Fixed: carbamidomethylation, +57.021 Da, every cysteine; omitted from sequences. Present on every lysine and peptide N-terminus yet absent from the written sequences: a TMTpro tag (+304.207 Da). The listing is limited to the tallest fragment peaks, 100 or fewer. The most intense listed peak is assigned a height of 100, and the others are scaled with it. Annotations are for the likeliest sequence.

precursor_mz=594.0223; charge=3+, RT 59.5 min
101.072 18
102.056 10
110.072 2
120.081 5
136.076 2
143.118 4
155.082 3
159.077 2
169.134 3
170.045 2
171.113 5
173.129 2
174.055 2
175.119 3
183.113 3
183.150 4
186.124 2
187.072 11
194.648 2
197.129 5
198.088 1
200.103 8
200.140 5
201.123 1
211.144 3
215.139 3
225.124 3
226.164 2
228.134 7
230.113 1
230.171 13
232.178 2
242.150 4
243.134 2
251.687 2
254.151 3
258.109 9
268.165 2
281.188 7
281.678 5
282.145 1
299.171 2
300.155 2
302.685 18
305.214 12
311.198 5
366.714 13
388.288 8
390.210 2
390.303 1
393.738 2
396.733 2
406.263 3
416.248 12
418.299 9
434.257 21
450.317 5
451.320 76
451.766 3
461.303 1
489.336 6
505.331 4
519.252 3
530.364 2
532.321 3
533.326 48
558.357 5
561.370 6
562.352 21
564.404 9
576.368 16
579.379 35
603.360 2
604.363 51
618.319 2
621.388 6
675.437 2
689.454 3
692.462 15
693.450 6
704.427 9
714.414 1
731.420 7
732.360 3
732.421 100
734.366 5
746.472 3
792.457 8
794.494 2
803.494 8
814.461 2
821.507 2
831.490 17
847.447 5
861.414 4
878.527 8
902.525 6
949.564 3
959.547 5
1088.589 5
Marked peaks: 451.32 y(1)+ +K; 226.16 y(1)++; 579.38 y(2)+ +Q; 692.46 y(3)+ +L; 821.51 y(4)+ +E; 878.53 y(5)+ +G; 949.56 y(6)+ +A; 434.26 b(1)+ +E; 533.33 b(2)+ +V; 604.36 b(3)+ +A; 732.42 b(4)+ +Q; 831.49 b(5)+ +V; 902.53 b(6)+ +A; 959.55 b(7)+ +G; 1088.59 b(8)+ +E; 561.37 y(2)-H2O+; 562.35 y(2)-NH3+; 281.68 y(2)-NH3++; 675.44 y(3)-NH3+; 803.49 y(4)-H2O+; 714.41 b(4)-H2O+; 814.46 b(5)-NH3+; 406.26 a(1)+; 505.33 a(2)+; 576.37 a(3)+; 704.43 a(4)+; 143.12 internal VA-CO; 159.08 internal GE-CO; 171.11 internal VA; 187.07 internal GE; 200.10 internal AQ; 200.14 internal QV-CO; 215.14 internal EL-CO; 225.12 internal EL-H2O; 228.13 internal QV; 242.15 internal LQ; 243.13 internal EL; 258.11 internal AGE; 282.15 internal GEL-H2O; 299.17 internal VAQ; 300.16 internal GEL; 101.07 imm Q; 102.06 imm E; 305.21 intact tag
Suggested sequence: EVAQVAGELQK (0.99)
Modified residues: only the fixed ones | Formula: C66[13C]14H136N16[15N]4O24 | Calculated monoisotopic mass: 1779.0387 Da | Matched intensity: 71% | Bonds covered: 10 of 10 | Neutral mass: 1779.045 Da | Residues the ladder does not order: none

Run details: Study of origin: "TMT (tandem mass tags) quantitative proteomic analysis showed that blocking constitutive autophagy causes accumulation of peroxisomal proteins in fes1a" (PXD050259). The biological material was derived from Arabidopsis thaliana. Conditions of this sample: material: seedlings; medium: MS solid medium. Digested with trypsin. Acquired on Q Exactive HF with HCD.